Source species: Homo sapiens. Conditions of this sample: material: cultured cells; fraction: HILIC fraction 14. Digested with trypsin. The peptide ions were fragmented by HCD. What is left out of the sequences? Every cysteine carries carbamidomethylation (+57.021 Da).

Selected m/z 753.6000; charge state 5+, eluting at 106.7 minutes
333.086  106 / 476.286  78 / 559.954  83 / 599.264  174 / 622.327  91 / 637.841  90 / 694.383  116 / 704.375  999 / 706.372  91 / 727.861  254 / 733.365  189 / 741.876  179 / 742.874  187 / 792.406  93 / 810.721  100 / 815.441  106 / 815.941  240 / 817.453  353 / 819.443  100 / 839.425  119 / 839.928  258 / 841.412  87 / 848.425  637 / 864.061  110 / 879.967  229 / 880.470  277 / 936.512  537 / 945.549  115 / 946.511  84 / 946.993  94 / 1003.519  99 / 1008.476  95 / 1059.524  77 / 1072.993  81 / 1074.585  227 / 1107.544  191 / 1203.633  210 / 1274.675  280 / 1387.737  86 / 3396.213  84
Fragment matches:
476.286	y(4)
599.264	int. PKEED
637.841	y(11)++
694.383	y(12)++
704.375	y(6)
815.441	y(14)++
817.453	y(7)
839.928	b(15)-H2O++
879.967	y(15)++
880.470	y(15)++ M+1
936.512	y(16)++
945.549	y(8)
946.993	b(17)++
1003.519	b(18)++
1059.524	b(19)-NH3++
1074.585	y(9)
1203.633	y(10)
1274.675	y(11)
1387.737	y(12)
Candidate sequences: {"IQPKEEDQKPLTSSN[Deamidated]PVLELELAEEKLPMTLSR": "speculative", "IQ[Deamidated]PKEEDQKPLTSSNPVLELELAEEKLPMTLSR": "speculative", "IQPKEEDQ[Deamidated]KPLTSSNPVLELELAEEKLPMTLSR": "speculative", "IQPKEEDQKPLTSSNPVLELELAEEKLPMTLSR selected as M+1": "speculative"}